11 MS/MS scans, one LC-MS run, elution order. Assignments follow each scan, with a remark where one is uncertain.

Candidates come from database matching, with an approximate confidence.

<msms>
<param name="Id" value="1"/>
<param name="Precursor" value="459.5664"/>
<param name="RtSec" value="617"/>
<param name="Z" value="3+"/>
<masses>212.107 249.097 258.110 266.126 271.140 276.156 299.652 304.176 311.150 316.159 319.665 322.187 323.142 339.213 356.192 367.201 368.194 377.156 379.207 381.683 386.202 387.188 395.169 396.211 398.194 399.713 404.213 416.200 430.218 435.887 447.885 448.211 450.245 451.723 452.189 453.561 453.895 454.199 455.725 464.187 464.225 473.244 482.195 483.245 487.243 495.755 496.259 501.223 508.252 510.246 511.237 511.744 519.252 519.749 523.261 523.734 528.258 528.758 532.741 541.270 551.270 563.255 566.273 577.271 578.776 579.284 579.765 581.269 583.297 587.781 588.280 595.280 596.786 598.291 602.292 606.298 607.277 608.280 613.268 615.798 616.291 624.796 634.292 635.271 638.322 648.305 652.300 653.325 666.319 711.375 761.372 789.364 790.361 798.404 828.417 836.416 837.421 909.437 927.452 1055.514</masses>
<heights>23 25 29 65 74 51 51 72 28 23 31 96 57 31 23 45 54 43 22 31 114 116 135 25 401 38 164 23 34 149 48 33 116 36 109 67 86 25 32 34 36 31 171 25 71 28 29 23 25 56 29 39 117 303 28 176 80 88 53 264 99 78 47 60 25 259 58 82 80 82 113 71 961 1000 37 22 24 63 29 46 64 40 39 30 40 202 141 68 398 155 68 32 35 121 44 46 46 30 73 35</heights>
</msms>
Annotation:
276.16,y2
404.21,y3
541.27,y4
271.14,y4^2
598.29,y5
299.65,y5^2
711.38,y6
356.19,y6^2
798.40,y7
399.71,y7^2
927.45,y8
464.23,y8^2
1055.51,y9
528.26,y9^2
596.79,y10^2
398.19,y10^3
653.33,y11^2
435.89,y11^3
322.19,b3
450.25,b4
579.28,b5
666.32,b6
836.42,b8
487.24,b9^2
551.27,b10^2
615.80,b11^2
386.20,y3-H2O
387.19,y3-NH3
523.26,y4-H2O
581.27,y5-NH3
909.44,y8-H2O
455.73,y8-NH3^2
519.25,y9-H2O^2
519.75,y9-NH3^2
587.78,y10-H2O^2
588.28,y10-NH3^2
304.18,b3-H2O
648.31,b6-H2O
607.28,b11-NH3^2
638.32,a6
453.56,prec-H2O^3
453.90,prec-NH3^3
258.11,QE internal
266.13,HQ internal
377.16,HQE-H2O internal
379.21,IHQ internal
395.17,HQE internal
452.19,GHQE internal
482.20,HQES internal
508.25,IHQE internal
528.76,y9^2 iso1
837.42,b8 iso1
Ranking: {"AIHQESIGHQEK": 0.99}
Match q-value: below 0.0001
Measured neutral mass: 1375.677 Da
Residues whose order the peaks leave open: none

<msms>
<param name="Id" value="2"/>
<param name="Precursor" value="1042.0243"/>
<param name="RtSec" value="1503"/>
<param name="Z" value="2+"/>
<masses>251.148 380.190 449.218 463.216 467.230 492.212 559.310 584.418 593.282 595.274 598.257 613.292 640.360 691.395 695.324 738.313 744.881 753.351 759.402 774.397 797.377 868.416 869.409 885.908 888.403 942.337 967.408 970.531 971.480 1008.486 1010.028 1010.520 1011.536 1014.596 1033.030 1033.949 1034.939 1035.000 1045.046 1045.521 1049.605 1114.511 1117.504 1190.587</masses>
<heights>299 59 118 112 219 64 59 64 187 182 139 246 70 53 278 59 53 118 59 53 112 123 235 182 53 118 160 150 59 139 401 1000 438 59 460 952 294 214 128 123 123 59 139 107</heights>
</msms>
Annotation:
759.40,y8
744.88,y15^2
251.15,b2
380.19,b3
467.23,b4
595.27,b6
797.38,b8
868.42,b9
1114.51,b11
449.22,b4-H2O
1010.03,prec-CH4SO^2
1033.03,prec-H2O^2
Ranking: {"HLESAGTTAVM[Oxidation]PLGSPIGSNK": 0.90}
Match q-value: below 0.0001
Measured neutral mass: 2082.034 Da
Residues whose order the peaks leave open: H1-L2, A5-G6, V10-M11, P12-L13, G14-K21

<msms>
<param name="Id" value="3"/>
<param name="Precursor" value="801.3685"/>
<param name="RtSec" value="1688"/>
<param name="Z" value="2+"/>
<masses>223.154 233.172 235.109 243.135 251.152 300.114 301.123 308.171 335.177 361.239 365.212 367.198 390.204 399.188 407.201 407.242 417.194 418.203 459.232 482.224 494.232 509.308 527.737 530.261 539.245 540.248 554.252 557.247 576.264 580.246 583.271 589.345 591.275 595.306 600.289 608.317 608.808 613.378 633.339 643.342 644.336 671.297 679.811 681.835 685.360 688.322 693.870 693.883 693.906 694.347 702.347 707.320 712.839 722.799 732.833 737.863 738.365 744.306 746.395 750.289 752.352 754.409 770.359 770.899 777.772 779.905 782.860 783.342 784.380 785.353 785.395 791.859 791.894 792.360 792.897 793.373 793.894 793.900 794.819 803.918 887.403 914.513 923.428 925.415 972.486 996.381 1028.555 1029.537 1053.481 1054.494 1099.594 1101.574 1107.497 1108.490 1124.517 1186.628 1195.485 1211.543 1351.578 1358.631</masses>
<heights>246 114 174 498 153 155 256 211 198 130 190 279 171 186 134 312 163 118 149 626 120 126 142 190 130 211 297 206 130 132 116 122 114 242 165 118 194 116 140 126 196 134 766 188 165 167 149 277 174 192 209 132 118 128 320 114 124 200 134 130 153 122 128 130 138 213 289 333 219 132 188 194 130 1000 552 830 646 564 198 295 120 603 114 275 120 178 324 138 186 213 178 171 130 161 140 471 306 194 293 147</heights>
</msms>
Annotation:
1195.49,y10
1351.58,y12
732.83,y13^2
251.15,b2
308.17,b3
407.24,b4
608.32,b6
583.27,b11^2
417.19,b8-H2O^2
223.15,a2
792.36,prec-H2O^2
Ranking: {"HIGVSNENAWGMMR": 0.90}
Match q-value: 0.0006
Measured neutral mass: 1600.722 Da
Residues whose order the peaks leave open: S5-N6, E7-G11, M12-R14

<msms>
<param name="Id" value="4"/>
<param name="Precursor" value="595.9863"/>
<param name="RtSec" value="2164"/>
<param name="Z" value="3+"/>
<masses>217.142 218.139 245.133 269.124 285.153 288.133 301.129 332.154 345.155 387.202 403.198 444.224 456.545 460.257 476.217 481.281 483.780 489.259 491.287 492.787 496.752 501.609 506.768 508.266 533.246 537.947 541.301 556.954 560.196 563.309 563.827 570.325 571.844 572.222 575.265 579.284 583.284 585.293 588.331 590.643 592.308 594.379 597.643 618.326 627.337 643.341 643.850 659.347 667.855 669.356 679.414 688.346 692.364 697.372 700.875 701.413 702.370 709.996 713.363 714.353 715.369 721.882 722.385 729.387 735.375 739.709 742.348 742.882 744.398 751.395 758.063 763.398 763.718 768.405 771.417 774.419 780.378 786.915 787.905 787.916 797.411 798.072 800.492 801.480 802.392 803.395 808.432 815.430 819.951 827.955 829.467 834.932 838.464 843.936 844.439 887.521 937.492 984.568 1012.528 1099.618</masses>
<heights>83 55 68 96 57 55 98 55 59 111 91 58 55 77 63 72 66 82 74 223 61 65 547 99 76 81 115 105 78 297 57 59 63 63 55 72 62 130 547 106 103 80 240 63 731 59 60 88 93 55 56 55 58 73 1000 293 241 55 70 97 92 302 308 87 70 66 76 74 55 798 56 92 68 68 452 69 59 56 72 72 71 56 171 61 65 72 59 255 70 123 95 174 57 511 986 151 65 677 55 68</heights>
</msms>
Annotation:
491.29,y4
588.33,y5
701.41,y6
800.49,y7
887.52,y8
984.57,y9
492.79,y9^2
721.88,y13^2
771.42,y14^2
827.96,y15^2
245.13,b2
688.35,b6
802.39,b7
570.33,y5-H2O
483.78,y9-H2O^2
541.30,y10-NH3^2
669.36,y12-H2O^2
713.36,y13-NH3^2
345.16,SAW internal
444.22,VSAW internal
722.39,y13^2 iso1
Ranking: {"MLVSAWNPSVLPDTKK": 0.50, "MIVSAWNPSVLPDTKK": 0.50}
I/L variants: identical fragment masses.
Measured neutral mass: 1784.937 Da

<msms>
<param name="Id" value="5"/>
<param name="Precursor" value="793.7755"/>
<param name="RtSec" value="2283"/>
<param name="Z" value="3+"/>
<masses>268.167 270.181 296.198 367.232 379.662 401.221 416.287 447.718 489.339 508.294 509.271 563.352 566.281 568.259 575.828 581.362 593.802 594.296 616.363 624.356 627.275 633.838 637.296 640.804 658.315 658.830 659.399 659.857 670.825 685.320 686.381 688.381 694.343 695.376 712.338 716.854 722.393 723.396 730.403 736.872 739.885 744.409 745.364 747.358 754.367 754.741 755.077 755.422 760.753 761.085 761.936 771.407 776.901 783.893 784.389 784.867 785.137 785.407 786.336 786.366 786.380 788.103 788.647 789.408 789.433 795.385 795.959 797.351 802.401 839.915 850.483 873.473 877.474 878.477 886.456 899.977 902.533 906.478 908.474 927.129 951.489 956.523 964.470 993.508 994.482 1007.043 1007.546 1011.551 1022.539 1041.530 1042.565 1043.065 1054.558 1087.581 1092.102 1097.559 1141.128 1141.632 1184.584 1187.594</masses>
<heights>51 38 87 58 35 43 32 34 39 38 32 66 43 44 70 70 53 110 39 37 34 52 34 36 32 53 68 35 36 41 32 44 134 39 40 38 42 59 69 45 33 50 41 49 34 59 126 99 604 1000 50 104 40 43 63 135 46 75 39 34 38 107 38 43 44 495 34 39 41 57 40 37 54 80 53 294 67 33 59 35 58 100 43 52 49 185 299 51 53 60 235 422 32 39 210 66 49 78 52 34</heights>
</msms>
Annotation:
489.34,y4
1022.54,y9
575.83,y10^2
771.41,y13^2
899.98,y16^2
956.52,y17^2
1007.04,y18^2
1042.57,y19^2
695.38,y19^3
1092.10,y20^2
760.75,y21^3
296.20,b3
367.23,b4
581.36,b6
563.35,b6-H2O
788.10,prec-NH3^3
761.09,y21^3 iso1
1007.55,y18^2 iso1
1043.07,y19^2 iso1
Ranking: {"VPVATIGTVLYDKEGAEFTIKK": 0.90}
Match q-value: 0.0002
Source protein: Phenylalanine--tRNA ligase beta subunit (pheT, A0AAC9D3I0)
Measured neutral mass: 2378.305 Da
Residues whose order the peaks leave open: G7-V9, L10-D12, E14-F18, T19-K22

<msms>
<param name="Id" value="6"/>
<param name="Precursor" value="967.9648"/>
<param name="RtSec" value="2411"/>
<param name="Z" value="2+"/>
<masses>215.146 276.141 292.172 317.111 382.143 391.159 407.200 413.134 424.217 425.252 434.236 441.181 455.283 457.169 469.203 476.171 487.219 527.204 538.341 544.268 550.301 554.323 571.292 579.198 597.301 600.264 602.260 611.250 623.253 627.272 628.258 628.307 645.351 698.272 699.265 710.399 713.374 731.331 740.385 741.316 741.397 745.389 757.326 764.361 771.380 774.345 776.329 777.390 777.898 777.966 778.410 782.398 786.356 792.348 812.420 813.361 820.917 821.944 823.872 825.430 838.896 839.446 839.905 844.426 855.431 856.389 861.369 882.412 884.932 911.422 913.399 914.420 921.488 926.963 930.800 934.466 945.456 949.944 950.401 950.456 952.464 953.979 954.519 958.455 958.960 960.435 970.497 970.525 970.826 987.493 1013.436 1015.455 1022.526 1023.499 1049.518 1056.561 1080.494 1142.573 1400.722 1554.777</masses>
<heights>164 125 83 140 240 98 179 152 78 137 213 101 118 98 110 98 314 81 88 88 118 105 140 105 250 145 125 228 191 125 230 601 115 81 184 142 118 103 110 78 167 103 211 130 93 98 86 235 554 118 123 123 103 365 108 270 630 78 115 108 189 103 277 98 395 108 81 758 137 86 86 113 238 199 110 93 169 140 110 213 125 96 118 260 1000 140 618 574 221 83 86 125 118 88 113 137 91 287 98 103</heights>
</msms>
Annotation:
434.24,y3
597.30,y4
710.40,y5
921.49,y8
1022.53,y9
777.39,y14^2
820.92,y15^2
382.14,b3
913.40,b8
812.42,y15-NH3^2
950.46,b9-CH4SO
958.96,prec-H2O^2
Ranking: {"FM[Oxidation]SPGYLTTGPGIYWTK": 0.90}
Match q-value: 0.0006
Source protein: DUF3078 domain containing protein (BB050_01429, A0AAC9CYR5)
Measured neutral mass: 1933.915 Da
Residues whose order the peaks leave open: F1-M2, P4-T8, G10-G12, W15-K17

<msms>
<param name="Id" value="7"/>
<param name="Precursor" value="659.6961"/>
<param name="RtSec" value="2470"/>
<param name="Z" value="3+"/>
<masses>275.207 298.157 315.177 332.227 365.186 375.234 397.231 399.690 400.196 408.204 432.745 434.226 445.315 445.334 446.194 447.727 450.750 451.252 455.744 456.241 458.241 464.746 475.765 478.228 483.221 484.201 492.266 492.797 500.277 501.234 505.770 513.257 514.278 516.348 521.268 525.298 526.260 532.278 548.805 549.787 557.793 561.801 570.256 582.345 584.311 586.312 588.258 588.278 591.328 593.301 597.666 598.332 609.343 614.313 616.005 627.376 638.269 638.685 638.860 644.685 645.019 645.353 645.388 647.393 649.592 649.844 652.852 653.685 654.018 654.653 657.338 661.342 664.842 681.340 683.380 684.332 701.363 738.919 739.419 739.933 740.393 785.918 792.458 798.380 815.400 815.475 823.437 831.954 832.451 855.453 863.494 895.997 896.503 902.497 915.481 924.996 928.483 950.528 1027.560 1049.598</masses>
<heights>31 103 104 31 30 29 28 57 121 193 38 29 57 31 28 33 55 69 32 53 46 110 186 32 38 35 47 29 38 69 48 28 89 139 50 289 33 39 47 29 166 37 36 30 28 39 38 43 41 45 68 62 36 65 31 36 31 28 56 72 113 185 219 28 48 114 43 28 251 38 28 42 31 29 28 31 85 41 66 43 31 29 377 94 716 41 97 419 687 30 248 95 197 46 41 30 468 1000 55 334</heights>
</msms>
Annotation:
275.21,y2
332.23,y3
445.32,y4
516.35,y5
645.39,y6
792.46,y7
863.49,y8
950.53,y9
475.77,y9^2
1049.60,y10
525.30,y10^2
638.86,y12^2
738.92,y14^2
831.95,y16^2
896.00,y17^2
597.67,y17^3
315.18,b2
501.23,b4
588.28,b5
701.36,b6
815.40,b7
408.20,b7^2
928.48,b8
464.75,b8^2
1027.56,b9
514.28,b9^2
557.79,b10^2
823.44,b15^2
627.38,y6-H2O
298.16,b2-NH3
570.26,b5-H2O
684.33,b6-NH3
798.38,b7-NH3
399.69,b7-NH3^2
455.74,b8-H2O^2
456.24,b8-NH3^2
505.77,b9-NH3^2
584.31,b11-H2O^2
653.69,prec-H2O^3
654.02,prec-NH3^3
739.42,y14^2 iso1
832.45,y16^2 iso1
896.50,y17^2 iso1
Ranking: {"WKGESLNIVSAFEALGKK": 0.99}
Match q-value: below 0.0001
Source protein: Dihydroxy-acid dehydratase (ilvD, A0AAC9D341)
Measured neutral mass: 1976.066 Da
Residues whose order the peaks leave open: G3-E4

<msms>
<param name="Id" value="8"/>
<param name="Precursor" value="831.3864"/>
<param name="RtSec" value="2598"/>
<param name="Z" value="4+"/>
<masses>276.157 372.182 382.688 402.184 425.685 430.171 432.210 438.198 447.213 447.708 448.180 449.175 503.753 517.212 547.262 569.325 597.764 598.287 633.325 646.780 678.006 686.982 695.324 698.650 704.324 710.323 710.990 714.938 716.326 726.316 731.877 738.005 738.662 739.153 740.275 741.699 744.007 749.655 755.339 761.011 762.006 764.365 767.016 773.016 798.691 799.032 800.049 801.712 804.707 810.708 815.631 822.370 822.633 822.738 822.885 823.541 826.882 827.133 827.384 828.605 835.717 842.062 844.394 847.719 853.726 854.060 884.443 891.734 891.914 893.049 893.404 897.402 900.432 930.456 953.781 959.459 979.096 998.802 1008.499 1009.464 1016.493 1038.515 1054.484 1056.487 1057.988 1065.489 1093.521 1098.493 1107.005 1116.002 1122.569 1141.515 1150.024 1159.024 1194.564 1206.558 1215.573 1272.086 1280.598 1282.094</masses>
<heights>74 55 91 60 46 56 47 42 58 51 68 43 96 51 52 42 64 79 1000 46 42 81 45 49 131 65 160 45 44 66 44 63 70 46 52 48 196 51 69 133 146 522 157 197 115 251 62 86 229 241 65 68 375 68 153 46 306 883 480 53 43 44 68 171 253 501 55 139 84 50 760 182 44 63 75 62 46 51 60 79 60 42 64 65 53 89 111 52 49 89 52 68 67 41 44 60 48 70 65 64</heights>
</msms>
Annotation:
276.16,y2
633.33,y5
764.37,y6
382.69,y6^2
893.40,y7
447.21,y7^2
503.75,y8^2
1093.52,y9
547.26,y9^2
1194.56,y10
448.18,b4
900.43,b16^2
710.32,b19^3
744.01,b20^3
1159.02,b21^2
773.02,b21^3
1215.57,b22^2
810.71,b22^3
853.73,b23^3
897.40,b24^3
569.33,y5-CH4SO
438.20,y7-H2O^2
430.17,b4-H2O
517.21,b5-H2O
891.91,b16-NH3^2
1056.49,b19-NH3^2
1107.01,b20-NH3^2
1150.02,b21-H2O^2
1206.56,b22-H2O^2
826.88,prec-H2O^4
827.13,prec-NH3^4
827.38,prec-NH3^4 iso1
854.06,b23^3 iso1
Ranking: {"EGFNSEEASEVIHKEIEEATSLEMPM[Oxidation]LEK": 0.90}
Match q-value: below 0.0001
Measured neutral mass: 3321.516 Da
Residues whose order the peaks leave open: E1-N4, S5-I16, E17-A19, P25-L27, E28-K29

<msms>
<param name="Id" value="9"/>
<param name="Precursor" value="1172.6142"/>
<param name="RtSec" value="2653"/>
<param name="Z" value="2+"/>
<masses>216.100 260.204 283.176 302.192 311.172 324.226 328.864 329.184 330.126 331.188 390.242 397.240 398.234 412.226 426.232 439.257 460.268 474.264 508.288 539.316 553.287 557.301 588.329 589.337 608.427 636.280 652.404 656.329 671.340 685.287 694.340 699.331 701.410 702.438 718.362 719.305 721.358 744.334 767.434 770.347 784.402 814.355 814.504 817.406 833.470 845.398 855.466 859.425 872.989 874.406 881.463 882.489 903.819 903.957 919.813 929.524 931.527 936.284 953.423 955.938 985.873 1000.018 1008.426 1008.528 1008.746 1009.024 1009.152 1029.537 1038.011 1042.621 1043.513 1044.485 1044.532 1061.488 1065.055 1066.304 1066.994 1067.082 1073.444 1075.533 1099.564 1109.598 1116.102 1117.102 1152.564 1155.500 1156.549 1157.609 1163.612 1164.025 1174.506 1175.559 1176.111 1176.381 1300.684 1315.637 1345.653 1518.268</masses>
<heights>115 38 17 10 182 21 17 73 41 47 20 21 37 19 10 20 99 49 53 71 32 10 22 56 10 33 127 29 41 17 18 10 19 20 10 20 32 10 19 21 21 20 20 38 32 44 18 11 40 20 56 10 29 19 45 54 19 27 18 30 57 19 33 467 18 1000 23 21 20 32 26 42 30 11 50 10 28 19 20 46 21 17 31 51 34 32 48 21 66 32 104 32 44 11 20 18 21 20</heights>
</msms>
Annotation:
460.27,y4
588.33,y5
701.41,y6
814.50,y7
929.52,y8
1042.62,y9
1300.68,y11
1008.53,y17^2
1065.06,y18^2
216.10,b2
329.18,b3
426.23,b4
539.32,b5
652.40,b6
767.43,b7
881.46,b8
1044.53,b9
1000.02,y17-NH3^2
311.17,b3-H2O
1156.55,b10-NH3
398.23,a4
1163.61,prec-H2O^2
324.23,IPI internal
1009.02,y17^2 iso1
Ranking: {"NTIPIIDNYEELDLLQAEIK": 0.99}
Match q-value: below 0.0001
Measured neutral mass: 2343.214 Da
Residues whose order the peaks leave open: N1-T2, A17-K20

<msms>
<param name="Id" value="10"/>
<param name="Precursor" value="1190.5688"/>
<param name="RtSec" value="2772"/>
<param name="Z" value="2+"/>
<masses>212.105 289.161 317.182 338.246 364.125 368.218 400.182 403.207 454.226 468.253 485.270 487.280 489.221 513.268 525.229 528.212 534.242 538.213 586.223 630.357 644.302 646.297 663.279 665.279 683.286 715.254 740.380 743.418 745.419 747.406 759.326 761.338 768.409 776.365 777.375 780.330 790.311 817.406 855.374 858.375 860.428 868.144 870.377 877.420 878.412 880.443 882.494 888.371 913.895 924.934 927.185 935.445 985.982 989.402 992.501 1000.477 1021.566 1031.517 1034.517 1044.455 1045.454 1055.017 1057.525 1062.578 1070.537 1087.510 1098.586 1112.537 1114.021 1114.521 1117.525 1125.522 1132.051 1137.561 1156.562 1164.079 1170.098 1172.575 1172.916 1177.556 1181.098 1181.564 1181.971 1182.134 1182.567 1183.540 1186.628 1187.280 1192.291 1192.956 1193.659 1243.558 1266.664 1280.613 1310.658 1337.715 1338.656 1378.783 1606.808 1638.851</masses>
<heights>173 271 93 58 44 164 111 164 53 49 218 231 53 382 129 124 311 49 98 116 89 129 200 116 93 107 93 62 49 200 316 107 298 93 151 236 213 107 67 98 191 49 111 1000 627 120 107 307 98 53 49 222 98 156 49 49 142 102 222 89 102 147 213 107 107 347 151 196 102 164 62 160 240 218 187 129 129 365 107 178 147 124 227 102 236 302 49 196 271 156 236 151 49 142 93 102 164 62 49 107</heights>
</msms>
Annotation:
289.16,y2
403.21,y3
534.24,y4
663.28,y5
776.37,y6
877.42,y7
1137.56,y9
1055.02,y18^2
1112.54,y19^2
400.18,b4
513.27,b5
644.30,b6
759.33,b7
888.37,b8
1044.46,b10
1243.56,b12
870.38,b8-H2O
1338.66,b13-H2O
485.27,a5
1181.56,prec-H2O^2
1045.45,b10 iso1
Ranking: {"GVDQLMDEGVAQLFTLEMNNR": 0.99}
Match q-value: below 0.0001
Source protein: Peptide chain release factor 3 (prfC, A0ABY0M6B8)
Measured neutral mass: 2379.123 Da
Residues whose order the peaks leave open: G1-V2, G9-V10, A11-Q12, L13-F14, N20-R21

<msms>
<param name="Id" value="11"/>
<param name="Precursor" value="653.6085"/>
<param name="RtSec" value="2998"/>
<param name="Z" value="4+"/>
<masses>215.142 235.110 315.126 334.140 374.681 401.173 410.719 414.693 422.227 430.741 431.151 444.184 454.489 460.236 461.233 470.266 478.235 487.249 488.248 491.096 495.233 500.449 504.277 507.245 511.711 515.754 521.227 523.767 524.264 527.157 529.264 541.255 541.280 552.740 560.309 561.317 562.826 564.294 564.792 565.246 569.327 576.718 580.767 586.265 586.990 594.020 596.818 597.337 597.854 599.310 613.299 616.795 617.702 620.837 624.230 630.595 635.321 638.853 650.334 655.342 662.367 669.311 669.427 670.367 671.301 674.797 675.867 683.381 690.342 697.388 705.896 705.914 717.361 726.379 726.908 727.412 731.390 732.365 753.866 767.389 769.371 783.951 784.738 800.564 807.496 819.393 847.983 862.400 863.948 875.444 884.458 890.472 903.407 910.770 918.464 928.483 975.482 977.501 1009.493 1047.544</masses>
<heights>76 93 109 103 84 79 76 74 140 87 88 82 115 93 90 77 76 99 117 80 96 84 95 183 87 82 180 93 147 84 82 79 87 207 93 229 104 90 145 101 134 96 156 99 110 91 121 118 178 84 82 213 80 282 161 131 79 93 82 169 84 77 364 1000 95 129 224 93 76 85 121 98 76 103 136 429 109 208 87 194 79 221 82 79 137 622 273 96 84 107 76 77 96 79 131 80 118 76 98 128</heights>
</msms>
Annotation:
669.43,y7
561.32,y11^2
726.91,y14^2
732.37,b6
819.39,b7
918.46,b8
975.48,b9
488.25,b9^2
523.77,b10^2
890.47,a8
Ranking: {"FREIADSVGAILM[Oxidation]ADISHPAGLIAK": 0.90}
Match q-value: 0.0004
Source protein: Serine hydroxymethyltransferase (glyA, A0AA94F2B7)
Measured neutral mass: 2610.405 Da
Residues whose order the peaks leave open: F1-D6, L12-A14, D15-H18, P19-K25

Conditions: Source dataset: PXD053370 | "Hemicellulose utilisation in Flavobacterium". The sample material stems from Flavobacterium sp. F52. Sample details: material: whole cells; medium: minimal A medium with glucose. Protease: trypsin. The data come from Orbitrap Fusion.